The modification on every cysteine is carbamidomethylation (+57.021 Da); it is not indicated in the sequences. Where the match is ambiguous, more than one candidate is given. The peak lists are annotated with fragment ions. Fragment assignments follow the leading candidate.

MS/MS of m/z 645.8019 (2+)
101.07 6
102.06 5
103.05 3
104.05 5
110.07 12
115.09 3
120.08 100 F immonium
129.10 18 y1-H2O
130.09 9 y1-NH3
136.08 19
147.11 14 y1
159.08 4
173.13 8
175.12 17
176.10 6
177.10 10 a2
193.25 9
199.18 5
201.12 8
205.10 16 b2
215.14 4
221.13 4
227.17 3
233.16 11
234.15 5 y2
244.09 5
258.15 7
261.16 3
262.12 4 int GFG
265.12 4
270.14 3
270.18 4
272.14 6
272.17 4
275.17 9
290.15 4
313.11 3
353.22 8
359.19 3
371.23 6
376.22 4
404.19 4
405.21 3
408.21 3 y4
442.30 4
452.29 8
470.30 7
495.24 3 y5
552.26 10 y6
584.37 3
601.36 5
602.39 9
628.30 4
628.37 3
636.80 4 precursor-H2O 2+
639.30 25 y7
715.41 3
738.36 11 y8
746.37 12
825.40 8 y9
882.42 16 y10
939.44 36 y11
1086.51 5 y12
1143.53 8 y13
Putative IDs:
  FGFGGSVSGSSSSK	almost certain
PTMs: none | Error: +0.4 ppm | Matched intensity: 53% | From protein: Keratin, type II cytoskeletal 4 (KRT4, P19013) | Species: Homo sapiens | Order taken from the database: none

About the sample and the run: The sample was obtained from Homo sapiens. Sample conditions: material: saliva; clinical group: healthy; fraction: 2. Peptides were fragmented with HCD.